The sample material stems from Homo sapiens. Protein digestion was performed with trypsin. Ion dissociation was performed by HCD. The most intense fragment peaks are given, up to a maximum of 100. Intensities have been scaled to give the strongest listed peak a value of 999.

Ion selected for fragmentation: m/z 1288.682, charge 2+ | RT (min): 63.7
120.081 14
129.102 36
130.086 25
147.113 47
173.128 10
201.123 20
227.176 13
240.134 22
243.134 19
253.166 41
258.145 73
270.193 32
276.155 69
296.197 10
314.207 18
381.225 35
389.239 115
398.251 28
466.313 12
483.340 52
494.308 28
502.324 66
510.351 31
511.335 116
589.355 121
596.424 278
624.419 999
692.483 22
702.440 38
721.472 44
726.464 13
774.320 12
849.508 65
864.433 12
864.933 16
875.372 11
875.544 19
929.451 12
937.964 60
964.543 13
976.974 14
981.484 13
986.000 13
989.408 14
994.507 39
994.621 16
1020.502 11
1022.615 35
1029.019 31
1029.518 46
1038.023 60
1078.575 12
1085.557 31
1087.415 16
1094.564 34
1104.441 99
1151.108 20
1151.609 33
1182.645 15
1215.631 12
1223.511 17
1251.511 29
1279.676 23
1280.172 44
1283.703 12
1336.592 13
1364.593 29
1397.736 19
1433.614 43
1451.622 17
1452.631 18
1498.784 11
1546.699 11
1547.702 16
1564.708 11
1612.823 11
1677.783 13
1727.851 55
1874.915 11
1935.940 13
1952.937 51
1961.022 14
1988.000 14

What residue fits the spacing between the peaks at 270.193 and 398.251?
Measured gap 128.058 versus residue mass 128.059: a match to glutamine (Q).

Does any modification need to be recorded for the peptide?
Yes. Modification entry: carbamidomethylation on C10.

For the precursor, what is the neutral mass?
The neutral mass is 2575.349 Da, from (m/z − 1.00728) × 2.

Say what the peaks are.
{"624.42": "b5", "596.42": "a5", "589.36": "y5", "511.34": "b4", "389.24": "y3", "258.15": "y2-H2O", "276.16": "y2", "502.32": "y4", "849.51": "y7", "1038.02": "b18++", "937.96": "b16++", "1727.85": "b15", "483.34": "a4", "1952.94": "y17", "147.11": "y1", "1029.52": "b18-NH3++", "721.47": "b6", "1280.17": "prec-NH3++", "253.17": "b2-NH3", "994.51": "b17++", "702.44": "y6", "129.10": "y1-H2O", "1022.62": "b9", "381.23": "b3-NH3", "1094.56": "b19++", "1151.61": "b20++ M+1", "270.19": "b2", "1085.56": "b19-H2O++", "1029.02": "b18-H2O++", "398.25": "b3", "494.31": "b4-NH3", "130.09": "y1-NH3", "1279.68": "prec-H2O++", "201.12": "internal-LS", "1151.11": "b20++", "1397.74": "b12", "243.13": "internal-LE", "875.54": "b8", "314.21": "internal-LSL", "994.62": "a9", "864.93": "b15++ M+1", "1182.65": "b10", "120.08": "immonium F", "976.97": "y17++", "1988.00": "b17", "227.18": "internal-II", "964.54": "y8", "986.00": "b17-NH3++", "929.45": "b16-NH3++", "1283.70": "b11", "864.43": "b15++", "1215.63": "b21++", "1078.58": "y9", "1874.92": "b16", "1498.78": "b13", "1612.82": "b14", "173.13": "internal-LS-CO", "296.20": "internal-LSL-H2O"}

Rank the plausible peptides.
IRQIIPPGFC(+57.02)TNTNDFLSLLEK [very high]

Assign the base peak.
m/z 624.419 is labelled b5, which refers to the first 5 residues (IRQII), charge 1+.